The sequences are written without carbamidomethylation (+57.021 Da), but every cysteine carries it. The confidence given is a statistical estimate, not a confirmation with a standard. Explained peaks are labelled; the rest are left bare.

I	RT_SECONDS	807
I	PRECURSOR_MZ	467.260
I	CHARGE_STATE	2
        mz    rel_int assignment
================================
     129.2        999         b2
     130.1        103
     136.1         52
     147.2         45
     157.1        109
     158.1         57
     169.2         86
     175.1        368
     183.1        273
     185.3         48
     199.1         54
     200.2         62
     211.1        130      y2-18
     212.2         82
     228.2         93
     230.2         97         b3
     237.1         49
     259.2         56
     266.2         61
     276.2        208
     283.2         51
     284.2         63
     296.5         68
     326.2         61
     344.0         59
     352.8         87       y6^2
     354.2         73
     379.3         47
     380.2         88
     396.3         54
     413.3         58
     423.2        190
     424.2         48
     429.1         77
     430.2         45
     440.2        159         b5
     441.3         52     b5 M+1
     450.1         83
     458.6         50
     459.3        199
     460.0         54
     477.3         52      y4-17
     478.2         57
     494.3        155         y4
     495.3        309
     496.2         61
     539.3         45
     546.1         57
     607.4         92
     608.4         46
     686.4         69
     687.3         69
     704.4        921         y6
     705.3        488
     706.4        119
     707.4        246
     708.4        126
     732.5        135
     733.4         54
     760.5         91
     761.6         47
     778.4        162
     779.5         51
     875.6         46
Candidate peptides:
1. GATLPQHIP - more likely than not
Observed mass: 932.505 Da

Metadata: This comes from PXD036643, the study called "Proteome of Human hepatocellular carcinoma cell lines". The origin of the sample is Homo sapiens. Experimental condition: run type: fraction series; strain: HCCLM3; material: cultured cells; health: hepatocellular carcinoma; medium: DMEM with 10% fetal bovine serum; extract: whole-cell lysate tryptic peptides, high-pH reversed-phase fractionated; fraction: 4. The proteins were cleaved with trypsin. The peptide ions were fragmented by HCD; the mass spectrometer was Q Exactive HF. Expect fragment mass errors of up to 0.5 m/z.